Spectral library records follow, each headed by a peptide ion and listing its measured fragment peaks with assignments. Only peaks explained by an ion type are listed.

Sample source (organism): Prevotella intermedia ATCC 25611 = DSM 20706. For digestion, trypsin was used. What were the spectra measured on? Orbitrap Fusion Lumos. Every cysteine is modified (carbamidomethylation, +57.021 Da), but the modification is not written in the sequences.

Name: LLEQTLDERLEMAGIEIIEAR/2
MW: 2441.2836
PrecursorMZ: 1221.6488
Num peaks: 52
158.092 3 y(1)-NH3
175.119 18 y(1)
199.181 6 a(2)
227.176 7 b(2)
229.130 3 y(2)-NH3
243.134 4 int LE
246.156 41 y(2)
258.109 2 int EQ
356.218 4 b(3)
371.193 3 int LEQ
375.199 5 y(3)
471.257 3 y(4)-NH3
484.277 3 b(4)
488.283 4 y(4)
567.314 2 b(5)-H2O
585.324 3 b(5)
601.367 14 y(5)
730.409 4 y(6)
750.914 18 y(13)^2+
800.407 4 b(14)^2+
806.431 6 y(14)-H2O^2+
813.436 3 b(7)
815.435 100 y(14)^2+
872.950 4 y(15)^2+
900.515 10 y(8)
921.470 3 b(16)^2+
929.489 3 y(16)^2+
971.551 9 y(9)
980.013 3 y(17)^2+
1035.039 3 y(18)-H2O^2+
1035.534 6 y(18)-NH3^2+
1044.044 13 y(18)^2+
1098.578 5 b(9)
1102.592 14 y(10)
1108.567 2 y(19)^2+
1212.645 17 parent-H2O^2+
1231.633 9 y(11)
1340.704 11 b(11)
1344.718 12 y(12)
1471.745 4 b(12)
1483.791 4 y(13)-NH3
1542.783 2 b(13)
1599.802 4 b(14)
1612.835 4 y(14)-NH3
1629.861 2 y(14)
1712.886 3 b(15)
1727.859 5 y(15)-NH3
1813.933 2 a(16)
1840.943 3 y(16)-NH3
1841.929 12 b(16)
1941.991 2 y(17)-NH3
1955.012 3 b(17)
Certainty: very strong, 99%

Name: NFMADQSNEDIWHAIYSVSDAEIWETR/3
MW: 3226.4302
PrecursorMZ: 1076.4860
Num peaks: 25
110.071 13 imm(H)
120.081 24 imm(F)
159.092 6 imm(W)
175.119 10 y(1)
234.124 100 a(2)
262.119 40 b(2)
276.167 18 y(2)
322.186 7 int HAI
324.146 8 int WH
393.160 49 b(3)
405.211 8 y(3)
591.290 18 y(4)
704.369 15 y(5)
833.410 13 y(6)
904.453 47 y(7)
1019.474 8 y(8)
1106.510 36 y(9)
1205.579 22 y(10)
1292.606 32 y(11)
1382.622 12 y(23)^2+
1455.673 49 y(12)
1568.759 35 y(13)
1639.798 41 y(14)
1776.864 25 y(15)
1962.919 12 y(16)
Certainty: very strong, 99%